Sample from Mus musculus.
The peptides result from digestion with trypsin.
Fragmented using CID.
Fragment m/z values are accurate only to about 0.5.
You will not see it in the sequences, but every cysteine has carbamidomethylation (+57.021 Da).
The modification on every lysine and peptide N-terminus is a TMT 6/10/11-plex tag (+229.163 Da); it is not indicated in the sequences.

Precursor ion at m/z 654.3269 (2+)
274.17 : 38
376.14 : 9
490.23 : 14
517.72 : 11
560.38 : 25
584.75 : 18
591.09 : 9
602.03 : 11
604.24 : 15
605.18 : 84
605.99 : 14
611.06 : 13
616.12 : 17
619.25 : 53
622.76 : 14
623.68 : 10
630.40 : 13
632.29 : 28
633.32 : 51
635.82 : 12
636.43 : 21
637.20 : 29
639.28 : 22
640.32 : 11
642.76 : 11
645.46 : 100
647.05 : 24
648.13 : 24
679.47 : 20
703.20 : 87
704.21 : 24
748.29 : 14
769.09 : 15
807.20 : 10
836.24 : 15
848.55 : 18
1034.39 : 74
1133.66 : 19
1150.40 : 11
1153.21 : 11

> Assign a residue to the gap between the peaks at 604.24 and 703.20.
Observed 98.96, residue mass 99.07, matched to valine (V).

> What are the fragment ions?
274.17 [y2 +VR], 604.24 [y5 +SNE], 703.20 [y6 +V], 490.23 [b2 +ME], 605.18 [b3 +D], 1034.39 [b7], 645.46 [parent-H2O^2], 605.99 [b3 iso1]

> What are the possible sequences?
MEDVSNEVR
ID confidence: very high, 99%